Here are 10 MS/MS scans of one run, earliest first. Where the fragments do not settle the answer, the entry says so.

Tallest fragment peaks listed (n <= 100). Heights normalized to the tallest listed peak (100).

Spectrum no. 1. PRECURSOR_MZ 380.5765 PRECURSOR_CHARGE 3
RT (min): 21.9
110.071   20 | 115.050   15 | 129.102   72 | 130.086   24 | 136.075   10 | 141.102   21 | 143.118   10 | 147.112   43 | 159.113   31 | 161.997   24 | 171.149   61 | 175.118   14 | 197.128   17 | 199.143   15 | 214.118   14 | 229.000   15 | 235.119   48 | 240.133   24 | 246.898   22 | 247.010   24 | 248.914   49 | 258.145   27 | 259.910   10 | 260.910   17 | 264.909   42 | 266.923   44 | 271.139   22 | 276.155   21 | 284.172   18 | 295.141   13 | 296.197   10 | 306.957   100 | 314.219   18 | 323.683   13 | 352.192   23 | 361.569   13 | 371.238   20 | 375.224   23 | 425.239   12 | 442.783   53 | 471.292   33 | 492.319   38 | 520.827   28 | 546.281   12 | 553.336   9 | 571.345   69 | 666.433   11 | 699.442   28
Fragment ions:
- y1+ +K, 147.112
- y2+ +E, 276.155
- y3+ +V, 375.224
- y5+ +PV, 571.345
- y6+ +K, 699.442
- y7++ +K(gg), 471.292
- y8++ +V, 520.827
- b2+ +VV, 199.143
- b5+ +K(gg)KP, 666.433
- y1-H2O+, 129.102
- y1-NH3+, 130.086
- y2-H2O+, 258.145
- y5-H2O+, 553.336
- a2+, 171.149
- internal PVV, 296.197
- internal PVVE, 425.239
Peptide candidates:
1) VVK(gg)KPVVEK [fairly high, 95%]
2) VVKK(gg)PVVEK [very low, 5%]
These differ only in where the modification sits.
Elemental formula: C52H94N14O14 | Matched intensity: 37% | Order not fixed by the main ion series: none

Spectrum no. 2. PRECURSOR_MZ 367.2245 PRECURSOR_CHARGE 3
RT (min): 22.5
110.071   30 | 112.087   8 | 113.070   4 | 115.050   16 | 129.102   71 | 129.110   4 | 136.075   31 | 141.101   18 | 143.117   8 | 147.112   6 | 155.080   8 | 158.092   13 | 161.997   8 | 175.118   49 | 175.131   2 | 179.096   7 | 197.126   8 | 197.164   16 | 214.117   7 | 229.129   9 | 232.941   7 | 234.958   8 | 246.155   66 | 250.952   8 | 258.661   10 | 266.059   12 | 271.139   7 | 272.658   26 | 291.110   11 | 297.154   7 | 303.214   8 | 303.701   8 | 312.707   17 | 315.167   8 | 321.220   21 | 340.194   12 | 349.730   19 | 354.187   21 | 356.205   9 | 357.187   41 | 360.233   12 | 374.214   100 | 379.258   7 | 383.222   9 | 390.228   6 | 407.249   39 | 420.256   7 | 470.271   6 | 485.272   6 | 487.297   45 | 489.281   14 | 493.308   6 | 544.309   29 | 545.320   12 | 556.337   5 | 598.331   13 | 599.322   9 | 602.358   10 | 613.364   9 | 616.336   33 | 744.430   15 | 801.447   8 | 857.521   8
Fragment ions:
- y1+ +R, 175.118
- y2+ +A, 246.155
- y3+ +Q, 374.214
- y4+ +L, 487.297
- y5+ +E, 616.336
- y6+ +K, 744.430
- y7+ +I, 857.521
- b4+, 613.364
- y1-NH3+, 158.092
- y2-NH3+, 229.129
- y3-H2O+, 356.205
- y3-NH3+, 357.187
- y3-NH3++, 179.096
- y4-NH3+, 470.271
- y5-H2O+, 598.331
- y7-H2O++, 420.256
- imm(R-NH3), 112.087
Peptide candidates:
1) K(gg)IKELQAR [very low, 35%]
2) K(gg)LKELQAR [very low, 35%]
3) KIK(gg)ELQAR [very low, 30%]

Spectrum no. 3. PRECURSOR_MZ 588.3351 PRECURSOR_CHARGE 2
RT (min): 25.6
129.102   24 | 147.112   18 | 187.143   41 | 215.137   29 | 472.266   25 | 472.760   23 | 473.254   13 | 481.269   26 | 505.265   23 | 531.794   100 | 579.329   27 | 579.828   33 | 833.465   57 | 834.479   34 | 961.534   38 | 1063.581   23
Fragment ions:
- y1+ +K, 147.112
- y5+, 505.265
- y8+ +SLK, 833.465
- y9+ +Q, 961.534
- y9++, 481.269
- y10++ +T, 531.794
- b2+ +IT, 215.137
- y1-H2O+, 129.102
- y9-H2O++, 472.266
- y9-NH3++, 472.760
- a2+, 187.143
- parent-H2O++, 579.329
- parent-NH3++, 579.828
Peptide candidates:
1) ITQSLKAEASK [high, 99%]
Elemental formula: C50H90N14O18 | Matched intensity: 87% | Order not fixed by the main ion series: S4-K6, A7-S10

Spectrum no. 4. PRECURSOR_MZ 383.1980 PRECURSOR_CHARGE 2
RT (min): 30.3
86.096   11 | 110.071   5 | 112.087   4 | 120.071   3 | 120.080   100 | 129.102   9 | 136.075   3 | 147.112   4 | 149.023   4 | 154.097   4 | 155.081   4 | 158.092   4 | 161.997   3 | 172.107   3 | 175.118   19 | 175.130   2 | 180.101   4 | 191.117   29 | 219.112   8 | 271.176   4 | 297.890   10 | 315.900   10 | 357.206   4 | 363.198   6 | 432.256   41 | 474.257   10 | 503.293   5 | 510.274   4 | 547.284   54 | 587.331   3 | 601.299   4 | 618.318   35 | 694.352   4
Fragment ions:
- y1+ +R, 175.118
- y4+ +GSI, 432.256
- y5+ +D, 547.284
- y6+ +A, 618.318
- b2+ +FA, 219.112
- y1-NH3+, 158.092
- y2-NH3+, 271.176
- y6-NH3+, 601.299
- a2+, 191.117
- imm(L/I), 86.096
- imm(R-NH3), 112.087
- imm(F), 120.080
Peptide candidates:
1) FADGSIR [medium, 75%]
2) none of these [very low, 25%]

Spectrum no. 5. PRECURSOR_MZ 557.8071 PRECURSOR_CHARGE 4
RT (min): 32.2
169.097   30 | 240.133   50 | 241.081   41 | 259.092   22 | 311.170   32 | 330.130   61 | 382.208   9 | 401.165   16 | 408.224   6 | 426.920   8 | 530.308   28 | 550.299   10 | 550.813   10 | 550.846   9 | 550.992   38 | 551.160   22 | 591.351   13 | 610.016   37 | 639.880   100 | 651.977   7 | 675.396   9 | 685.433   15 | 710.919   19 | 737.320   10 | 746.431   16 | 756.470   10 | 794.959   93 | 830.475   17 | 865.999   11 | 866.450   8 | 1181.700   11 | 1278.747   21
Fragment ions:
- y5+, 685.433
- y6+ +A, 756.470
- y10+, 1181.700
- y10++, 591.351
- y11+ +P, 1278.747
- y11++, 639.880
- y11+++, 426.920
- y12++ +A, 675.396
- y13++ +A, 710.919
- y14++ +A, 746.431
- y15++ +P, 794.959
- y15+++, 530.308
- y16++ +A, 830.475
- y17++ +A, 865.999
- y18+++ +P, 610.016
- b2+ +(ac)-SE, 259.092
- b3+ +A, 330.130
- b4+ +A, 401.165
- b2-H2O+, 241.081
- internal AP, 169.097
- internal AAP, 240.133
- internal AAPA, 311.170
- internal PAAPA, 408.224
Peptide candidates:
1) (ac)-SEAAPAAPAAAPPAEKAPAK(gg)KK [low, 55%]
2) (ac)-SEAAPAAPAAAPPAEKAPAKK(gg)K [low, 45%]
These differ only in where the modification sits.

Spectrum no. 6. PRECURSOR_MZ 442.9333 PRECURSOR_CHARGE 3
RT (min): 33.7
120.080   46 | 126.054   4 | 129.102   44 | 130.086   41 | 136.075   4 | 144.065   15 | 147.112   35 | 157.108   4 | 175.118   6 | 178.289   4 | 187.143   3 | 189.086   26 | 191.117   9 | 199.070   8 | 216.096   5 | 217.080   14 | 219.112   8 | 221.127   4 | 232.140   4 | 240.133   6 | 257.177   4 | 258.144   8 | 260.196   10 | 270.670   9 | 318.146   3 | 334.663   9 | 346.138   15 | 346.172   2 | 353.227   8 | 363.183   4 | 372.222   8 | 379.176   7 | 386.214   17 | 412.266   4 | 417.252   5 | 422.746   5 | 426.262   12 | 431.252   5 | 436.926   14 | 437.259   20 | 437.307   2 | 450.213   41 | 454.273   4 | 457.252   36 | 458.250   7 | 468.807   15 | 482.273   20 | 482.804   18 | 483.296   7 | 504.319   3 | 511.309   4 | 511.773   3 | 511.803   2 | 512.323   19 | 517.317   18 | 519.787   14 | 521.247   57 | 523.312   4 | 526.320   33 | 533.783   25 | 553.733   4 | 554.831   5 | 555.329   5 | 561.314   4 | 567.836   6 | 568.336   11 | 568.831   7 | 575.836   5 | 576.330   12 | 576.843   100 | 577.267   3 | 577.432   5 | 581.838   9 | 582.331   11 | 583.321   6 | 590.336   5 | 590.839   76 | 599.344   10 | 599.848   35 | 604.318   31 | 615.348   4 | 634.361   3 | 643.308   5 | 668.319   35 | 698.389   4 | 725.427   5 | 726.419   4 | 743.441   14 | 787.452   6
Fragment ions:
- y1+ +K, 147.112
- y3+ +SE, 363.183
- y7+, 787.452
- b4++, 270.670
- b7++ +PLT, 426.262
- b8++ +L, 482.804
- b9++ +S, 526.320
- b10++ +E, 590.839
- y1-H2O+, 129.102
- y1-NH3+, 130.086
- y2-H2O+, 258.144
- y10-H2O++, 576.843
- b4-NH3+, 523.312
- b7-H2O++, 417.252
- b9-H2O++, 517.317
- b10-H2O++, 581.838
- b10-NH3++, 582.331
- parent-H2O+++, 436.926
- parent-NH3+++, 437.259
Peptide candidates:
1) RLNRPLTLSEK [medium, 65%]
2) none of these [very low, 35%]
Likely interfering peptide: DTFAAM(ox)GR, 2+, precursor 442.70. Ions: y1+ 175.118, b2+ 217.080, y2+ 232.140, y3+ 379.176, y4+ 450.213, y5+ 521.247, y6+ 668.319

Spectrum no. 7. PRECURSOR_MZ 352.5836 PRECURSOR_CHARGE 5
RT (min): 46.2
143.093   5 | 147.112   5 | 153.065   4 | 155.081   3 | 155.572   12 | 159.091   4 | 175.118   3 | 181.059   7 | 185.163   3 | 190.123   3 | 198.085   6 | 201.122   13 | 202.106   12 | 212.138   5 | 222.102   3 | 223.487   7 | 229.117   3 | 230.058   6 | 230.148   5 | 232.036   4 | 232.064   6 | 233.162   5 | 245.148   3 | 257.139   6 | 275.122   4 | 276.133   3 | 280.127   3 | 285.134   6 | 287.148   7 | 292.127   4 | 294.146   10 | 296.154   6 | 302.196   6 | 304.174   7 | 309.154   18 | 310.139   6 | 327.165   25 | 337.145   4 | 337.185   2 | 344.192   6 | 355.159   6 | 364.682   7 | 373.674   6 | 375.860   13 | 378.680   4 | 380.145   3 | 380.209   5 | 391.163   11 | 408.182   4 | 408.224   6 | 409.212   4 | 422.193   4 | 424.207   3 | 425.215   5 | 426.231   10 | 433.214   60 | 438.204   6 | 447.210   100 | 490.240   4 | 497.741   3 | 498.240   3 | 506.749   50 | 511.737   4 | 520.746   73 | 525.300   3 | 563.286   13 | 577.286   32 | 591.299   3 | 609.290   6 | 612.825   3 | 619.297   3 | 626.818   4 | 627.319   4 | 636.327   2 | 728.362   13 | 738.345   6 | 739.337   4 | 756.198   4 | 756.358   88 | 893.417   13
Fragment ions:
- y1+ +K, 147.112
- y2+ +M(ox), 294.146
- y3+ +N, 408.182
- y11++, 728.362
- b2+ +FR, 304.174
- b3+ +E, 433.214
- b4+ +W, 619.297
- b5+ +H, 756.358
- b5++, 378.680
- b6+ +H, 893.417
- b6++, 447.210
- b7++ +F, 520.746
- b8++ +L, 577.286
- b9++ +V, 626.818
- y2-CH4SO+, 230.148
- y3-CH4SO+, 344.192
- y3-NH3+, 391.163
- b2-NH3+, 287.148
- b5-H2O+, 738.345
- b5-NH3+, 739.337
- b6-H2O++, 438.204
- b7-H2O++, 511.737
- a4+, 591.299
- internal HF-CO, 257.139
- internal HH, 275.122
- internal HF, 285.134
- internal HHF, 422.193
- internal REWH, 609.290
- imm(W), 159.091
- b9++ isotope, 627.319
Peptide candidates:
1) FREWHHFLVVNM(ox)K [high, 99%]
Elemental formula: C83H119N23O18S | Matched intensity: 59% | Order not fixed by the main ion series: F1-R2

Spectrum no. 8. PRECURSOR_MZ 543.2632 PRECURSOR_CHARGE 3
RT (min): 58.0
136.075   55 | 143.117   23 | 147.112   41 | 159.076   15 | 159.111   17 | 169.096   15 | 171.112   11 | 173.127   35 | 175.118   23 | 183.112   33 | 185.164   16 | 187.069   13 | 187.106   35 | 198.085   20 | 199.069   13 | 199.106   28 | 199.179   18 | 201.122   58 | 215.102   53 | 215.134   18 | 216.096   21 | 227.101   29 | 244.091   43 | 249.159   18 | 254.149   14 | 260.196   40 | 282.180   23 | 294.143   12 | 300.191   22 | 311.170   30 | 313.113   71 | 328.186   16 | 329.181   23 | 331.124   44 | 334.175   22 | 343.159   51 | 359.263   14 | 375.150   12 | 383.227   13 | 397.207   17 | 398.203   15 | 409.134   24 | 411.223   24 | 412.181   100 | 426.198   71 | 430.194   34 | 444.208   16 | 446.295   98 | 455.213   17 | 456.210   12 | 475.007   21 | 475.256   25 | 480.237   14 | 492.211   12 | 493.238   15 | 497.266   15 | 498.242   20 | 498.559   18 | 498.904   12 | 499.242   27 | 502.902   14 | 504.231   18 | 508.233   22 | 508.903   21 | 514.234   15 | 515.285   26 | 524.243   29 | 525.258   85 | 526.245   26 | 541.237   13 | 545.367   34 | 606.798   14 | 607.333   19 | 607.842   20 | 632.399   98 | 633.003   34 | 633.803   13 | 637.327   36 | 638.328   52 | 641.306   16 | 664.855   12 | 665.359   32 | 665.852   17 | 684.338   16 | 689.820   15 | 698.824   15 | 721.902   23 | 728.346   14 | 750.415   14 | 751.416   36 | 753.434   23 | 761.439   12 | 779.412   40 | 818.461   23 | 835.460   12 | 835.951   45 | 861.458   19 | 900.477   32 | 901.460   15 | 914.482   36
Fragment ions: -
Peptide candidates: no confident match

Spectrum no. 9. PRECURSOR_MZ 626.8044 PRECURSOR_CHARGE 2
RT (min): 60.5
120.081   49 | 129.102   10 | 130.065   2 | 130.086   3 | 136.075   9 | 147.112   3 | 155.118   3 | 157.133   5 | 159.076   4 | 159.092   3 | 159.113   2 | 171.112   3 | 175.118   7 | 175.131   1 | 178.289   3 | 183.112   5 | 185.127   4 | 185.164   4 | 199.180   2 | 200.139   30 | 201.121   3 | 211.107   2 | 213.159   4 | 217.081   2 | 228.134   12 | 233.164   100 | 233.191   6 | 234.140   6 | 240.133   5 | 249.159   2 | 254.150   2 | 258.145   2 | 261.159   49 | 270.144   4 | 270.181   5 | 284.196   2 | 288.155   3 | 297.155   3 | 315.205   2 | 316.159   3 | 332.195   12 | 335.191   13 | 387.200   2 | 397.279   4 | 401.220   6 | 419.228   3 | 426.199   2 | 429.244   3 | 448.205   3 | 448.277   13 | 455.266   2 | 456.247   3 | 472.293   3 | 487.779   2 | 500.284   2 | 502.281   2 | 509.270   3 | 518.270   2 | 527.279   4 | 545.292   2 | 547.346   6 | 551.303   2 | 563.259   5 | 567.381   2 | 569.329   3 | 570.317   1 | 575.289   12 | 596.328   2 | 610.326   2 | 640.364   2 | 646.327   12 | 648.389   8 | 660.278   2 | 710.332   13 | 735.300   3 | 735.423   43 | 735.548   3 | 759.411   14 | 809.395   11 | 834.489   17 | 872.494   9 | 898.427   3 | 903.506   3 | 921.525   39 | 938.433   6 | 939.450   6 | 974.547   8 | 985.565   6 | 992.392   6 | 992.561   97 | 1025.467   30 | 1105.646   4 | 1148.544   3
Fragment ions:
- y1+ +R, 175.118
- y4+ +DC(cam)I, 563.259
- y5+ +F, 710.332
- y6+ +V, 809.395
- y7+ +E, 938.433
- y8+ +S, 1025.467
- b2+ +NL, 228.134
- b2-NH3+, 211.107
- b3-H2O+, 297.155
- b4-H2O+, 426.199
- a2+, 200.139
- imm(F), 120.081
Peptide candidates:
1) NLSEVFDC(cam)IR [medium, 80%]
2) none of these [very low, 20%]
Likely interfering peptide: FLASVSTVLTSK, 2+, precursor 626.86. Ions: y1+ 147.112, b2+ 261.159, b3+ 332.195, y3+ 335.191, b4+ 419.228, y4+ 448.277, y5+ 547.346, y6+ 648.389, y7+ 735.423, y8+ 834.489, y9+ 921.525, y10+ 992.561, y11+ 1105.646

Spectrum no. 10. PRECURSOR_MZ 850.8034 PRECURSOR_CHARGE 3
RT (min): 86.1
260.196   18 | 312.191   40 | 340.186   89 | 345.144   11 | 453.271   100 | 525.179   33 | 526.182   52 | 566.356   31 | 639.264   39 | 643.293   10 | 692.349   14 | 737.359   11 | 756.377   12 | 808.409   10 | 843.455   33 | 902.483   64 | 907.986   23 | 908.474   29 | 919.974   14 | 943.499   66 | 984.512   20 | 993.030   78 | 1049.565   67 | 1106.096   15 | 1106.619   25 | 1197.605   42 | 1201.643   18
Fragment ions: -
Peptide candidates: no reliable match

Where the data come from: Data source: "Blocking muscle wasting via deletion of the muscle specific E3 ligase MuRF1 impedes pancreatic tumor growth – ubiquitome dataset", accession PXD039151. The biological source of the sample is Mus musculus. Tibialis anterior muscles pooled per group (3-6 mice), proteins extracted and trypsin digested, diGly (K-ε-GG) peptides enriched with the PTMScan Ubiquitin Remnant Motif kit, LC-MS/MS on Orbitrap Fusion Lumos. Peptides were produced with trypsin as the protease. Fragment spectra were generated by HCD and measured on Orbitrap Fusion Lumos.